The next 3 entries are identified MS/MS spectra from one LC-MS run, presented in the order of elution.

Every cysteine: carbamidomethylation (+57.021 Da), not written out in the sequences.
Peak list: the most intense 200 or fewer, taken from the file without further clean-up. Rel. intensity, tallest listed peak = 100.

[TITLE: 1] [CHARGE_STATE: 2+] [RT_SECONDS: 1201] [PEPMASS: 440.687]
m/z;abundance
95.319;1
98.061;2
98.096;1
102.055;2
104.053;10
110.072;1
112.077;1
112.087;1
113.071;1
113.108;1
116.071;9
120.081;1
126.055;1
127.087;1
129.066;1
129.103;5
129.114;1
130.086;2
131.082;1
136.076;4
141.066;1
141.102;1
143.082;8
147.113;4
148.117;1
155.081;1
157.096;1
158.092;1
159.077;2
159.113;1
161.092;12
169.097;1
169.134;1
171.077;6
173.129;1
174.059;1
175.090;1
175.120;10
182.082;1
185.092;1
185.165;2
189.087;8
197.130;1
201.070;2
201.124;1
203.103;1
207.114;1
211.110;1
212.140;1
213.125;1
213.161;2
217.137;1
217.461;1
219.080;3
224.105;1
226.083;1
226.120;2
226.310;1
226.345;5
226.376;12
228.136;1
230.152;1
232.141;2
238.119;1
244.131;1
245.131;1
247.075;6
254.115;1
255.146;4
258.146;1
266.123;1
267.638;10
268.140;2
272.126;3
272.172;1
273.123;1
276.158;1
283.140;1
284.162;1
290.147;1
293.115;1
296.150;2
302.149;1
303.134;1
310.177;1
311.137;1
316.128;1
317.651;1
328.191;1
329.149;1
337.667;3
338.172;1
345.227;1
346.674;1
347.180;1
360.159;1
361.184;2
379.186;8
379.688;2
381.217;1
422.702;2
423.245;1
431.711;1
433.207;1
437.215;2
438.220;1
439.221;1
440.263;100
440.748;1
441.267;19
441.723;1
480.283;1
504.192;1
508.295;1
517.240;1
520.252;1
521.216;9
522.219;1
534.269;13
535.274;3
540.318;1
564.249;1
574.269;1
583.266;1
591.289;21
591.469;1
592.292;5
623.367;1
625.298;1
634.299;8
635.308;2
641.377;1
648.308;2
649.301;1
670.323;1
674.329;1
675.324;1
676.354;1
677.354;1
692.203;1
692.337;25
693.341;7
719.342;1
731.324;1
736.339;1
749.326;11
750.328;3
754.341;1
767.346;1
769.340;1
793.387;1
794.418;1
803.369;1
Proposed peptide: MDICEGR
Confidence: 99%
Could also be: none
Fragment assignments:
m/z 102.055: E immonium
m/z 104.053: M immonium
m/z 112.087: R-NH3 immonium
m/z 129.114: R immonium
m/z 158.092: y1-NH3
m/z 175.120: y1
m/z 219.080: a2
m/z 232.141: y2
m/z 247.075: b2
m/z 317.651: y5++
m/z 360.159: b3
m/z 361.184: y3
m/z 504.192: y4-NH3
m/z 521.216: y4
m/z 522.219: y4 isotope
m/z 634.299: y5
m/z 635.308: y5 isotope
m/z 749.326: y6
m/z 750.328: y6 isotope

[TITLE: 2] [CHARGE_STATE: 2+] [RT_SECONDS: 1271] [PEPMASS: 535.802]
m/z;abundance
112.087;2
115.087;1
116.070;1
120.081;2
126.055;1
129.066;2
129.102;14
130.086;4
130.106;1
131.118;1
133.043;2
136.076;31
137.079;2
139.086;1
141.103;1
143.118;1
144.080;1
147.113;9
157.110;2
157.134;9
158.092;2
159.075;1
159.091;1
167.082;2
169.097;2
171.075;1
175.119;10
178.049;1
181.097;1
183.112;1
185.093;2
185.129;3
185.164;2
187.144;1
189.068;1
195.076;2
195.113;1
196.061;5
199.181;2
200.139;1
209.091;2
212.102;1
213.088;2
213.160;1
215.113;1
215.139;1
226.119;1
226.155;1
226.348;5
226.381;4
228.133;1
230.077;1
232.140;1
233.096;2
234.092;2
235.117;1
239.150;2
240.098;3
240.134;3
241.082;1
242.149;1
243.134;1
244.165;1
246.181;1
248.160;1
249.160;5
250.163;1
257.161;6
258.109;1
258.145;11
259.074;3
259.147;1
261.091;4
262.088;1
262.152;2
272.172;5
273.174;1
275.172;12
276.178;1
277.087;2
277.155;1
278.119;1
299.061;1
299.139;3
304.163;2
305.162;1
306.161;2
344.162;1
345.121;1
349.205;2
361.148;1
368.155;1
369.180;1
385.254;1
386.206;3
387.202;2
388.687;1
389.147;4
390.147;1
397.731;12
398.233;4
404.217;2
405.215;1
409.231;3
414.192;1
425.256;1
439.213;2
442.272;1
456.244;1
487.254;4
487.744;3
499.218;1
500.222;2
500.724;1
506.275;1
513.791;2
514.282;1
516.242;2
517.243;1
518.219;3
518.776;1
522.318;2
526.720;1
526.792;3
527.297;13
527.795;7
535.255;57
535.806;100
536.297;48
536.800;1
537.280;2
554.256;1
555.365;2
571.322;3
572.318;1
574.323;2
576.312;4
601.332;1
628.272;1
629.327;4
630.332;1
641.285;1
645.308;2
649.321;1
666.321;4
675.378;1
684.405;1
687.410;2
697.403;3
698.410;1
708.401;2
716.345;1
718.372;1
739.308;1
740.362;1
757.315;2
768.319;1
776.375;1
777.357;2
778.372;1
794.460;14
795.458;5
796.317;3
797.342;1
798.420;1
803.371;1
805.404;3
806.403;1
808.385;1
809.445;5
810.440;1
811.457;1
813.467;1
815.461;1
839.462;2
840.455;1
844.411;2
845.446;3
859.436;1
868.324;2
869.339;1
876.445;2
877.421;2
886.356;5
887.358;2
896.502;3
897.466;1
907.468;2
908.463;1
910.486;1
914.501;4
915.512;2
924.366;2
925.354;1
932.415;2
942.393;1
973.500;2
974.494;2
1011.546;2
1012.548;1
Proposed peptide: RTEELPLGR
Confidence: 90%
Could also be: none
Fragment assignments:
m/z 112.087: R-NH3 immonium
m/z 157.110: y1-H2O
m/z 158.092: y1-NH3
m/z 175.119: y1
m/z 215.113: y2-NH3
m/z 232.140: y2
m/z 306.161: b5-H2O++
m/z 387.202: b3
m/z 425.256: y4-NH3
m/z 499.218: b4-NH3
m/z 516.242: b4
m/z 517.243: b4 isotope
m/z 526.792: parent-H2O++
m/z 535.806: parent++
m/z 555.365: y5
m/z 601.332: a5
m/z 629.327: b5
m/z 630.332: b5 isotope
m/z 684.405: y6
m/z 839.462: b7
m/z 897.466: y8-NH3
m/z 914.501: y8
m/z 915.512: y8 isotope

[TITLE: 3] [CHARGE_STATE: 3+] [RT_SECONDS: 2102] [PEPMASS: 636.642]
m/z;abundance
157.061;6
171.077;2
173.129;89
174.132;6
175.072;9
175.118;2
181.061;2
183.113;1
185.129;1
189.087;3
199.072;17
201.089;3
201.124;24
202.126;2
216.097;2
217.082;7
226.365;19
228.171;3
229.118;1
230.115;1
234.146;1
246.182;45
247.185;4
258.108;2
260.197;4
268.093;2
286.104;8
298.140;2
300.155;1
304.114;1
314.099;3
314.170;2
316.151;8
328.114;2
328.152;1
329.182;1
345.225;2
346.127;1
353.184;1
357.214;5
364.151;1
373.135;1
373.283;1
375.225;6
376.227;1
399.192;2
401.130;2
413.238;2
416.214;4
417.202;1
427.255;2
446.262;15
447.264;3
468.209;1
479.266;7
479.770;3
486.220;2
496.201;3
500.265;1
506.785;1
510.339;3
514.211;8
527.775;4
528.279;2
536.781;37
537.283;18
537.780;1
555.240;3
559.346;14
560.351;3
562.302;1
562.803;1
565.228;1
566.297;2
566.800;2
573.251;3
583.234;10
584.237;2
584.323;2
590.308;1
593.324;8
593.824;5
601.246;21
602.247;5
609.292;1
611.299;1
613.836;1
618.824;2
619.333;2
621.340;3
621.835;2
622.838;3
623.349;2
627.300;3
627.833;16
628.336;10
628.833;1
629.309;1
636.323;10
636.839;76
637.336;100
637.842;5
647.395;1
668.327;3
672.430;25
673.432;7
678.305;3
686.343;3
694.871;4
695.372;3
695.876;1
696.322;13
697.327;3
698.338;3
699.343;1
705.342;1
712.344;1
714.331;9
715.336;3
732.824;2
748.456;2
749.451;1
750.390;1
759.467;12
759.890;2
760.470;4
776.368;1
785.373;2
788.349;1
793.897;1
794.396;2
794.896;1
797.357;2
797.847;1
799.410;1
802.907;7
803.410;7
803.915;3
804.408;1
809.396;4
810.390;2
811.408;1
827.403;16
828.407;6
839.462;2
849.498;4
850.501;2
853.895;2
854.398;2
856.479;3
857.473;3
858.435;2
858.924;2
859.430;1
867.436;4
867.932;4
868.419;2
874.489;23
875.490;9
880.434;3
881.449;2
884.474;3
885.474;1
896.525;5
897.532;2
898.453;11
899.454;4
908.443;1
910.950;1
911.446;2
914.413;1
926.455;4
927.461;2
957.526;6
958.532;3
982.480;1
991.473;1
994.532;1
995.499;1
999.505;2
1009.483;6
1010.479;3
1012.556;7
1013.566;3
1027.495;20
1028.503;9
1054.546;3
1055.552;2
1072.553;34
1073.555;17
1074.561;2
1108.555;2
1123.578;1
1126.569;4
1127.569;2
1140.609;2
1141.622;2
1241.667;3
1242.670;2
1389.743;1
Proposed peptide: SSESEFTQYTTHHILK
Confidence: 90%
Could also be: none
Fragment assignments:
m/z 157.061: b2-H2O
m/z 175.072: b2
m/z 260.197: y2
m/z 286.104: b3-H2O
m/z 304.114: b3
m/z 373.135: b4-H2O
m/z 373.283: y3
m/z 506.785: y8++
m/z 510.339: y4
m/z 562.302: y9-NH3++
m/z 562.803: y9-NH3++ isotope
m/z 621.340: y10++
m/z 647.395: y5
m/z 694.871: y11++
m/z 695.372: y11++ isotope
m/z 695.876: y11++ 2nd isotope
m/z 748.456: y6
m/z 750.390: y12-H2O++
m/z 793.897: y13-H2O++
m/z 794.396: y13-NH3++
m/z 794.896: y13-NH3++ isotope
m/z 802.907: y13++
m/z 803.410: y13++ isotope
m/z 803.915: y13++ 2nd isotope
m/z 849.498: y7
m/z 850.501: y7 isotope
m/z 858.435: y14-H2O++
m/z 858.924: y14-NH3++
m/z 859.430: y14-NH3++ isotope
m/z 867.436: y14++
m/z 867.932: y14++ isotope
m/z 910.950: y15++
m/z 911.446: y15++ isotope
m/z 994.532: y8-H2O
m/z 1012.556: y8
m/z 1013.566: y8 isotope
m/z 1123.578: y9-NH3
m/z 1140.609: y9
m/z 1141.622: y9 isotope
m/z 1241.667: y10
m/z 1242.670: y10 isotope

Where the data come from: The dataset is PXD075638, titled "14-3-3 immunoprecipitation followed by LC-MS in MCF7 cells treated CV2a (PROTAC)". In terms of species, the sample is from Homo sapiens. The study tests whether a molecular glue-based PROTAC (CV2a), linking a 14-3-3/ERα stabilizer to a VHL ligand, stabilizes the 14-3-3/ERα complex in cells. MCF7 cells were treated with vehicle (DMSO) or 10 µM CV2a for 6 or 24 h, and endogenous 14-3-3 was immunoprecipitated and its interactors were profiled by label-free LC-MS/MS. Experimental condition: strain: MCF7; material: cells; extract: pan-14-3-3 immunoprecipitation. Proteolysis: trypsin. Spectra from Orbitrap Exploris 480, fragmentation method HCD.